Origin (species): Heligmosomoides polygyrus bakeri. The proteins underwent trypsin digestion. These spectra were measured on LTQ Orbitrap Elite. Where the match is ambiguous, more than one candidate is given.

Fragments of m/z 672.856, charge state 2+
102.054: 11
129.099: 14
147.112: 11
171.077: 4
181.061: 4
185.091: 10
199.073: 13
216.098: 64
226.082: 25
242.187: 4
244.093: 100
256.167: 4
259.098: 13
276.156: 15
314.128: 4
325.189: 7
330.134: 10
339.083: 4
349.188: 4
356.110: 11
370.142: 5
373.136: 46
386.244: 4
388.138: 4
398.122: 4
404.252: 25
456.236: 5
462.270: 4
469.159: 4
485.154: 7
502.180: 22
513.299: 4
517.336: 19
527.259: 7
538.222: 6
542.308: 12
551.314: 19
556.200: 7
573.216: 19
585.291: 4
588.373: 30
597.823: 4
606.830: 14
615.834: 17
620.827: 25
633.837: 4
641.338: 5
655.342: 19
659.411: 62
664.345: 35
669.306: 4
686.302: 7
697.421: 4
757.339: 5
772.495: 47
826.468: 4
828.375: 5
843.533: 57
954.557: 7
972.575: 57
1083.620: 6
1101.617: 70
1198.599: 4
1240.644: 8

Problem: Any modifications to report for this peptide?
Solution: No modification to report.

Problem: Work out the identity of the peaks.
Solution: 147.11 = y1 +K | 276.16 = y2 +E | 404.25 = y3 +K | 517.34 = y4 +L | 588.37 = y5 +A | 659.41 = y6 +A | 772.50 = y7 +L | 843.53 = y8 +A | 972.58 = y9 +E | 1101.62 = y10 +E | 551.31 = y10++ | 615.83 = y11++ +E | 244.09 = b2 +NE | 373.14 = b3 +E | 502.18 = b4 +E | 573.22 = b5 +A | 686.30 = b6 +L | 757.34 = b7 +A | 828.38 = b8 +A | 1198.60 = b11 +LKE | 386.24 = y3-H2O | 954.56 = y9-H2O | 542.31 = y10-H2O++ | 606.83 = y11-H2O++ | 226.08 = b2-H2O | 356.11 = b3-NH3 | 485.15 = b4-NH3 | 216.10 = a2 | 664.35 = parent-NH3++ | 242.19 = internal LK | 256.17 = internal ALA | 388.14 = internal EEE | 102.05 = Imm-E

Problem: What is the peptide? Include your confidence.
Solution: NEEEALAALKEK
Assignment confidence: 0.99
Runners-up: none